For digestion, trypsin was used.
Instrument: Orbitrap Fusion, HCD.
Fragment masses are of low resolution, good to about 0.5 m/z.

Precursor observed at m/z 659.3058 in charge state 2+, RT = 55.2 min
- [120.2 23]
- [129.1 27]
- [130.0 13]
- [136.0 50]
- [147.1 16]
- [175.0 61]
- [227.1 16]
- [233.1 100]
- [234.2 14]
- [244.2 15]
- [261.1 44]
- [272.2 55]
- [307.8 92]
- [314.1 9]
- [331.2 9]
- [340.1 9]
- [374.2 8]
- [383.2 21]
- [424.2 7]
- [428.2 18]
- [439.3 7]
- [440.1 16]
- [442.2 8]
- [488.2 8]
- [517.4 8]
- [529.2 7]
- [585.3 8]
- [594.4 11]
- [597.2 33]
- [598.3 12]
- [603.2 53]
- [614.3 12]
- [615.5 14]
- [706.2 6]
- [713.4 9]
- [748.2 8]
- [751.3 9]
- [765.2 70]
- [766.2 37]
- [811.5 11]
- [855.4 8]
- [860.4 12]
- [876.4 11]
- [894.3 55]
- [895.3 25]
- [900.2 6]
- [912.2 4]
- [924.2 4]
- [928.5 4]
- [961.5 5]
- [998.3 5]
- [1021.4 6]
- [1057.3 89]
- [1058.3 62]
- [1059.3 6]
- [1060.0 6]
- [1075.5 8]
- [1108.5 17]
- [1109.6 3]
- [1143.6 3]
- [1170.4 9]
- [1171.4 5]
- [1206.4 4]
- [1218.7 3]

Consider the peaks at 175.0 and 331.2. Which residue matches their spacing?
Gap 156.2: arginine (R), residue mass 156.1.

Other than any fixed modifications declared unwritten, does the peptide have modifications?
Yes, as follows: trioxidation on C5.

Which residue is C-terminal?
R, that is, arginine.

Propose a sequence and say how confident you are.
FLYEC[Trioxidation]PWRR
ID confidence: probable

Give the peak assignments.
- a2, 233.1
- y4++, 307.8
- y7, 1057.3
- y5, 765.2
- y7 isotope, 1058.3
- y1, 175.0
- y6, 894.3
- Y immonium, 136.0
- b2, 261.1
- y5 isotope, 766.2
- y4-NH3, 597.2
- y6 isotope, 895.3
- y5++, 383.2
- y4, 614.3
- y4-NH3 isotope, 598.3
- y2-NH3, 314.1
- y2, 331.2
- y8, 1170.4
- y5-NH3, 748.2
- y7++, 529.2
- b3, 424.2
- y8 isotope, 1171.4
- b8, 1143.6